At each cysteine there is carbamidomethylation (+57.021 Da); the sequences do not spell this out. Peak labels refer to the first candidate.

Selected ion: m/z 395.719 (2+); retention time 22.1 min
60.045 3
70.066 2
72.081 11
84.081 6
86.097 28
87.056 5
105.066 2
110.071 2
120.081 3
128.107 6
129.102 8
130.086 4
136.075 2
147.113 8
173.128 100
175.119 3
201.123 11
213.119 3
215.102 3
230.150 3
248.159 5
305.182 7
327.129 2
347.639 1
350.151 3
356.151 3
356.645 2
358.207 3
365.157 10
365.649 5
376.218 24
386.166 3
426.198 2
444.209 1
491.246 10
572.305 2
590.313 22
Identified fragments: 147.113 (y1 +K) | 248.159 (y2 +T) | 305.182 (y3 +G) | 376.218 (y4 +A) | 491.246 (y5 +D) | 590.313 (y6 +V) | 201.123 (b2 +SI) | 129.102 (y1-H2O) | 130.086 (y1-NH3) | 230.150 (y2-H2O) | 358.207 (y4-H2O) | 572.305 (y6-H2O) | 60.045 (a1) | 173.128 (a2) | 215.102 (internal-VD) | 72.081 (imm V) | 84.081 (imm K-NH3) | 86.097 (imm L/I)
Possible sequences:
* SIVDAGTK (0.99)
PTMs: none
Molecular formula: C33H59N9O13
Calculated mass: 789.4232 Da
Explained intensity: 81%
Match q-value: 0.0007
Protein: Uncharacterized protein (DPMN_036568, A0A9D4M9N4)
Position in protein: 494-501
Observed mass: 789.423 Da
Residues the ladder does not order: S1-I2

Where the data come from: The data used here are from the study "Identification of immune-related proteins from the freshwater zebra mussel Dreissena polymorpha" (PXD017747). The sample originates from Dreissena polymorpha. Cleaved with trypsin. Mass spectrometer: Q Exactive HF.